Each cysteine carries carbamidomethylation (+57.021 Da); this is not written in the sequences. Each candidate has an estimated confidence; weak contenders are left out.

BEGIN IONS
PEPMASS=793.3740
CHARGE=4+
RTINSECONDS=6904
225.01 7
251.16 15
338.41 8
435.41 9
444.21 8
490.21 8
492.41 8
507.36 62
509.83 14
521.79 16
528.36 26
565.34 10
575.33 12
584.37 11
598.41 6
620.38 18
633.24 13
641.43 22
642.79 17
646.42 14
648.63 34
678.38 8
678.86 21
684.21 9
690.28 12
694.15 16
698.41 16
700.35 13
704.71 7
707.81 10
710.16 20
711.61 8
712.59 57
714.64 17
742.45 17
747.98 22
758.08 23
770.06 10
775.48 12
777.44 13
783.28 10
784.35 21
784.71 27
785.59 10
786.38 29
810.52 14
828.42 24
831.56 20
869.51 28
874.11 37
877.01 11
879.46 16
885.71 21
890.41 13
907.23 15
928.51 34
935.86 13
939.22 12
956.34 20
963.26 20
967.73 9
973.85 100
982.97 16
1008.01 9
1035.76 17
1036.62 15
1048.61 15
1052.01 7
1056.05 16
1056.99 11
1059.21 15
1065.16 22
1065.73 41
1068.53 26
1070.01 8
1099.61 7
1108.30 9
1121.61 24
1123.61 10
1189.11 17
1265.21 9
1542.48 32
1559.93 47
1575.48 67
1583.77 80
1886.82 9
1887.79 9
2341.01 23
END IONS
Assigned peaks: 528.36 y4, 641.43 y5, 742.45 y6, 928.51 y8, 700.35 y13(2+), 758.08 y14(2+), 874.11 y16(2+), 1189.11 y21(2+), 831.56 y22(3+), 869.51 y23(3+), 907.23 y24(3+), 935.86 y25(3+), 973.85 y26(3+), 251.16 b2, 565.34 b5, 678.38 b6, 1035.76 b9, 828.42 b14(2+), 648.63 b17(3+), 1065.16 b19(2+), 1121.61 b20(2+), 1265.21 b23(2+), 956.34 b26(3+), 1059.21 y19-H2O(2+), 775.48 b7-H2O, 890.41 b8-NH3, 877.01 b15-H2O(2+), 963.26 b17-H2O(2+), 1056.05 b19-H2O(2+), 712.59 b12(2+) or y19(3+)
Best candidate: HINSLLDNKPQYTMDDGADLVSTLHSER isolated at M+1 [70%]; else HINSLLDNKPQ(+0.98)YTMDDGADLVSTLHSER [10%]
The extra dalton could be deamidation or an isotope peak.
Measured neutral mass: 3169.467 Da (M+1 peak)

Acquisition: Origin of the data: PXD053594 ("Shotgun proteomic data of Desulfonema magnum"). The sample was obtained from Desulfonema magnum str. Montpellier. The protease used was trypsin. Tandem mass spectra were obtained on Bruker Daltonics amaZon series. The fragment scans are low resolution (about ±0.5 m/z).